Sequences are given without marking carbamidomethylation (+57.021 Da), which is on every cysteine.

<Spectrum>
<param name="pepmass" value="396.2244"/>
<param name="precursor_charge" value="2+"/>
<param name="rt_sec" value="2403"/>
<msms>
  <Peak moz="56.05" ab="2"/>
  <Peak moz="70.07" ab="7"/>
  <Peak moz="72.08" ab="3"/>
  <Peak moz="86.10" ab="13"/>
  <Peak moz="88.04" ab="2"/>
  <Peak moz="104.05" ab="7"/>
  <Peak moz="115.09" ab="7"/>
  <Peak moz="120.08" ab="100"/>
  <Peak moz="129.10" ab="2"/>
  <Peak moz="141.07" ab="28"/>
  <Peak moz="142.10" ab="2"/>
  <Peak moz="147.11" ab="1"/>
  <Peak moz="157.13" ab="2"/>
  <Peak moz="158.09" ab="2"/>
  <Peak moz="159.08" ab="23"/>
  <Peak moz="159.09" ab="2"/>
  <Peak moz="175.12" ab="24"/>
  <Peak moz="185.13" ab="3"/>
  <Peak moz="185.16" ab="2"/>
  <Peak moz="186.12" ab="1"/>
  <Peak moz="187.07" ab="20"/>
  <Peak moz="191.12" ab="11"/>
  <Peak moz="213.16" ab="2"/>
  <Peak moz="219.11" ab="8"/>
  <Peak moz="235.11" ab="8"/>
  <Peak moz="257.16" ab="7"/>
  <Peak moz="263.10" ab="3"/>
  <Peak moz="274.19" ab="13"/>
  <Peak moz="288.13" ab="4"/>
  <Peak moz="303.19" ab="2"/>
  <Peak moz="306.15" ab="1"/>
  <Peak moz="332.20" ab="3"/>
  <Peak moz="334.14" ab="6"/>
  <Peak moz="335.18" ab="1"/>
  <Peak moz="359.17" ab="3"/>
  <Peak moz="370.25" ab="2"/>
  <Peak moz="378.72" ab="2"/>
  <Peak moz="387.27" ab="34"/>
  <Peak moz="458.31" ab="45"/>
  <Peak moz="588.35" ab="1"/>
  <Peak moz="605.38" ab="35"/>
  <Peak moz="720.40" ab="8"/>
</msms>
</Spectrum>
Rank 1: ADFAIVR - 0.99
Modifications: none | Formula: C36H58N10O10 | Theoretical neutral mass: 790.4337 Da | Cleavages seen: 6 of 6 | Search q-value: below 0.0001 | From protein: 3-oxoacid CoA-transferase family, subunit A (MXAN_3790, Q1D5V1) | Measured neutral mass: 790.434 Da
What each peak is: 175.12 y1; 274.19 y2; 387.27 y3; 458.31 y4; 605.38 y5; 303.19 y5^2+; 720.40 y6; 187.07 b2; 334.14 b3; 158.09 y1-NH3; 257.16 y2-NH3; 370.25 y3-NH3; 588.35 y5-NH3; 159.08 a2; 306.15 a3; 157.13 internal AI-CO; 185.13 internal AI; 185.16 internal IV-CO; 191.12 internal FA-CO; 213.16 internal IV; 219.11 internal FA; 235.11 internal DF-CO; 263.10 internal DF; 332.20 internal FAI; 72.08 Imm-V; 86.10 Imm-L/I; 88.04 Imm-D; 120.08 Imm-F

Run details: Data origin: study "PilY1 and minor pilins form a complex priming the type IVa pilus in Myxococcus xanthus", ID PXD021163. Taxon: Myxococcus xanthus DK 1622. Enzymatic digestion was performed using trypsin. These spectra were measured on Q Exactive.